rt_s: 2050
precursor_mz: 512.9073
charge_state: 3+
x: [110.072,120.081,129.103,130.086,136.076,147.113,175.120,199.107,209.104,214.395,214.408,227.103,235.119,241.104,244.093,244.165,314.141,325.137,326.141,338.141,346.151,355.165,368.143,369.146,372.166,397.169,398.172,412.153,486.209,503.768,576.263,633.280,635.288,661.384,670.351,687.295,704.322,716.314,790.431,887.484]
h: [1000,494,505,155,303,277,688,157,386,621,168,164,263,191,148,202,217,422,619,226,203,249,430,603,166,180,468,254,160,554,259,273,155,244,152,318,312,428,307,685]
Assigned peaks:
147.113,y1
576.263,y5
704.322,y6
209.104,b2
372.166,b3
486.209,b5
633.280,b6
129.103,y1-H2O
130.086,y1-NH3
687.295,y6-NH3
716.314,b7-H2O
110.072,Imm-H
120.081,Imm-F
136.076,Imm-Y
Proposed peptide: AHYGGFTVQNEAN[Deamidated]K (prob. 0.50) or AHYGGFTVQN[Deamidated]EANK (prob. 0.45)
Localization is not certain.
Protein: Fibrinogen beta chain (FGB, P02675)
Protein's organism: Homo sapiens
Measured neutral mass: 1535.700 Da

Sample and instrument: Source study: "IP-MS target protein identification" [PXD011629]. The sample: material: SDS-PAGE gel band of immunoprecipitate; treatment: immunoprecipitation with monoclonal antibody; extract: antibody pull-down, in-gel digest. Protein cleavage by trypsin. Ions fragmented via HCD.